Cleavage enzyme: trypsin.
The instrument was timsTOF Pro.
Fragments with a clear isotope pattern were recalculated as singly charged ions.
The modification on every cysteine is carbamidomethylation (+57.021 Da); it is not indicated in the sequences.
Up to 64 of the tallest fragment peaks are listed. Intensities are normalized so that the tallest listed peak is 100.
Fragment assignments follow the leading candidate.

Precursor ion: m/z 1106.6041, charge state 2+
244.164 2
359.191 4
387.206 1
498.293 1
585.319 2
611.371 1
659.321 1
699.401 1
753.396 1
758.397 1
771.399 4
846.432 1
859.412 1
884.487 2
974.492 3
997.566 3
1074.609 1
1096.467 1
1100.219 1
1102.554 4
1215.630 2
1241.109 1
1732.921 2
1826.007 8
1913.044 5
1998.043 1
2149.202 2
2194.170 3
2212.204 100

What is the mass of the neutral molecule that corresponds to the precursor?
It comes to 2211.194 Da, via (m/z − 1.00728) × 2.

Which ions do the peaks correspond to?
244.164 = y2 | 359.191 = y3 | 387.206 = b3 | 498.293 = internal-PSSIL | 611.371 = internal-PSSILL | 699.401 = y6 | 753.396 = b7-H2O | 771.399 = b7 | 846.432 = y7 | 884.487 = b8 | 974.492 = y8 | 997.566 = b9 | 1102.554 = y9 | 1215.630 = y10 | 1826.007 = y16 | 1913.044 = y17 | 2212.204 = precursor

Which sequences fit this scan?
WLSPSSILLLQQM(ox)LQVDPK
Certainty: 0.99